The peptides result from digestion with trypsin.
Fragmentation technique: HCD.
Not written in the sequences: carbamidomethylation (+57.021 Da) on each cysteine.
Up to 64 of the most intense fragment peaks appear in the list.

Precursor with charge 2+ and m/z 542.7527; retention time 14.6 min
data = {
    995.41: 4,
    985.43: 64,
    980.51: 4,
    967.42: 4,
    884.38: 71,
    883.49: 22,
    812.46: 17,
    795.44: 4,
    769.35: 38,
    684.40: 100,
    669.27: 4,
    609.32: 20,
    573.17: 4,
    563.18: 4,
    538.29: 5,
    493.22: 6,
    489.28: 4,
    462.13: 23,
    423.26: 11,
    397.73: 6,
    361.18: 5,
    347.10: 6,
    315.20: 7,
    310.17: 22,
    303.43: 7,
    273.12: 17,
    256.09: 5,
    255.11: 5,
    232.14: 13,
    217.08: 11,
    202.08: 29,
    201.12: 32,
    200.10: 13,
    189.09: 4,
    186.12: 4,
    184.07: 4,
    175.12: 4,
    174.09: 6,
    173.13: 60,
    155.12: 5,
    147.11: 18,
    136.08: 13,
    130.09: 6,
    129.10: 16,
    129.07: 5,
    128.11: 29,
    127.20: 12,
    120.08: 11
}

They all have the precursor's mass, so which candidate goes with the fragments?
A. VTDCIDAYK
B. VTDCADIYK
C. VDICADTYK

Answer: B

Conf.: 0.99
Peak assignments: {"129.10": "y1-18", "130.09": "y1-17", "136.08": "Imm-Y", "147.11": "y1", "173.13": "a2", "189.09": "int TD-28", "201.12": "b2", "217.08": "int TD", "310.17": "y2", "347.10": "int DCA", "423.26": "y3", "462.13": "int DCAD", "493.22": "y8^2", "538.29": "y4", "609.32": "y5", "769.35": "y6", "884.38": "y7", "967.42": "y8-18", "985.43": "y8"}
Probable second peptide in the scan: NSAQPLIEGR, 2+, precursor 542.79. Ions: y1 175.12, b2 202.08, y2 232.14, b3 273.12, y3 361.18, y6 684.40, y7 812.46, y8 883.49